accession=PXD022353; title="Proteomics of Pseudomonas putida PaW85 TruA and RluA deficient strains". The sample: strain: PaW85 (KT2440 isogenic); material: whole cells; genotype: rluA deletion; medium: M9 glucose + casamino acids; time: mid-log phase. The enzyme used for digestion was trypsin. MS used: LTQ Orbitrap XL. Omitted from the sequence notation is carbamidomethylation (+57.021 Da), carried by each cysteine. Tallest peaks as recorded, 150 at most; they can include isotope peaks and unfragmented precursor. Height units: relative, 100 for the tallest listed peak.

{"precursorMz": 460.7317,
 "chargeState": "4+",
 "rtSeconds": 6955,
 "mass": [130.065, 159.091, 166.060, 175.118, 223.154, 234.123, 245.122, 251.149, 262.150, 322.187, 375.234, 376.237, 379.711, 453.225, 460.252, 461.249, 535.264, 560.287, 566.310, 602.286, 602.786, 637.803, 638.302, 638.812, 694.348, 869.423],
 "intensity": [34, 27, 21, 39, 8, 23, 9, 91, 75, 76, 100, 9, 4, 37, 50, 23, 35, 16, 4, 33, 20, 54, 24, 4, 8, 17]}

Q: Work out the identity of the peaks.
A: 159.091 [Imm-W] | 175.118 [y1] | 223.154 [a2] | 245.122 [y2-NH3] | 251.149 [b2] | 262.150 [y2] | 322.187 [b3] | 375.234 [y3] | 376.237 [y3 13C] | 453.225 [b4] | 535.264 [y4] | 560.287 [b10²⁺] | 566.310 [b5] | 602.286 [y9²⁺] | 602.786 [y9²⁺ 13C] | 637.803 [y10²⁺] | 638.302 [y10²⁺ 13C] | 694.348 [y11²⁺]

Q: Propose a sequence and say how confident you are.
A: LHAMIANRPDWCISR (99%)

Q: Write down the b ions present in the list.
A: b2, b3, b4, b5 and b10.

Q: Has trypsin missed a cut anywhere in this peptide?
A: Missed sites: 0.

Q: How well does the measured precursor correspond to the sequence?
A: Error in ppm: -3.0 (calculated m/z 460.7331).